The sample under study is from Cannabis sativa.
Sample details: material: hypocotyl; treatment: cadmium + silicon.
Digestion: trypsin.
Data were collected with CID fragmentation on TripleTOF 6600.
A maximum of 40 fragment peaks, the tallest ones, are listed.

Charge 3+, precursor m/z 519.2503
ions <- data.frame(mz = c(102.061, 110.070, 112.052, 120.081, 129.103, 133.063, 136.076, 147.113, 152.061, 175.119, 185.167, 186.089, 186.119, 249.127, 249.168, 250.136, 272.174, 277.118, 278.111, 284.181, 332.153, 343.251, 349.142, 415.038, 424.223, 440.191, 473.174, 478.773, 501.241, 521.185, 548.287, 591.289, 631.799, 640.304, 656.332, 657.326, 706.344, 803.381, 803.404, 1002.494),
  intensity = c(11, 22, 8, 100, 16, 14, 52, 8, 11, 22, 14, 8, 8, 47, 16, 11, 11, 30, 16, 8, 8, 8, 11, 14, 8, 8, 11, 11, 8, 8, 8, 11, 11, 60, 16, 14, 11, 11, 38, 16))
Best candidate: FEYNAQFHNVMR, 90%
Monoisotopic mass: 1554.7038 Da | Precursor error: +16.2 ppm | Matched intensity: 57% | Cleavages seen: 5 of 11 | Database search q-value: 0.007 | Measured neutral mass: 1554.729 Da | Residues whose order the peaks leave open: F1-E2, Y3-N4, A5-Q6, H8-M11
Marked peaks: 110.070 [H immonium], 120.081 [F immonium], 136.076 [Y immonium], 175.119 [y1+], 186.089 [int(NA)], 249.127 [a2+], 277.118 [b2+], 640.304 [y10++], 656.332 [y5+], 803.404 [y6+], 1002.494 [y8+]